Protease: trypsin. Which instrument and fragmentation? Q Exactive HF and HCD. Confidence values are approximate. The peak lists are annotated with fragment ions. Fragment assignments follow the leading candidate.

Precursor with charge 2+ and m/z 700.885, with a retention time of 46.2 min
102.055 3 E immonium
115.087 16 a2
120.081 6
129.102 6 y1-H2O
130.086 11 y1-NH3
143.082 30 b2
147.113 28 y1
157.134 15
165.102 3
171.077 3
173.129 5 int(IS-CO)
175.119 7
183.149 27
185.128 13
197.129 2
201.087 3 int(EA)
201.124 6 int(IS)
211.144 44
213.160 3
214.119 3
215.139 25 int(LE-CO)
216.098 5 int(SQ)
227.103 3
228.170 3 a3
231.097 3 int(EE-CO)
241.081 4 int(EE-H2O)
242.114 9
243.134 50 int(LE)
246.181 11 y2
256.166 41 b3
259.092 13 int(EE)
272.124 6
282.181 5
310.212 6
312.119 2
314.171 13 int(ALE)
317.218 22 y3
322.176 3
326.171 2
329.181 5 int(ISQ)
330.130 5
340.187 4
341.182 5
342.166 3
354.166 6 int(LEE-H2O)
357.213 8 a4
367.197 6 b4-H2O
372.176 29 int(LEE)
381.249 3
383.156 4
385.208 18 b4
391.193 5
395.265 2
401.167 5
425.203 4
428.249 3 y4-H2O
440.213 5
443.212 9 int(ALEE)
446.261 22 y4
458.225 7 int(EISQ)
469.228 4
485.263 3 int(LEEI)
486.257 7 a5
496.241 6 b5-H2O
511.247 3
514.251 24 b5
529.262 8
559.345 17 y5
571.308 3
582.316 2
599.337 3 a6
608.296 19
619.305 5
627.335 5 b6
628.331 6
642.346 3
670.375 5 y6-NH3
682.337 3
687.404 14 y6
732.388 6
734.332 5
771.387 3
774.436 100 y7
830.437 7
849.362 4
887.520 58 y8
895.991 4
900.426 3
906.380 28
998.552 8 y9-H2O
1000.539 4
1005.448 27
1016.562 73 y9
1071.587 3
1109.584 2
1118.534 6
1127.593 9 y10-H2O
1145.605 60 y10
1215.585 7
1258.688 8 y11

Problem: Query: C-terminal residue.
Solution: K = lysine.

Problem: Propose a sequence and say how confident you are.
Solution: AALEEISQLEAVK, probability 99%
Further peaks fit a co-eluting peptide: ALPLVGDDIDTDR/2 at m/z 700.36, with 175.119 = y1, 185.128 = b2, 282.181 = b3, 391.193 = y3, 395.265 = b4, 619.305 = y5, 734.332 = y6, 849.362 = y7, 906.380 = y8, 1005.448 = y9, 1118.534 = y10, 1215.585 = y11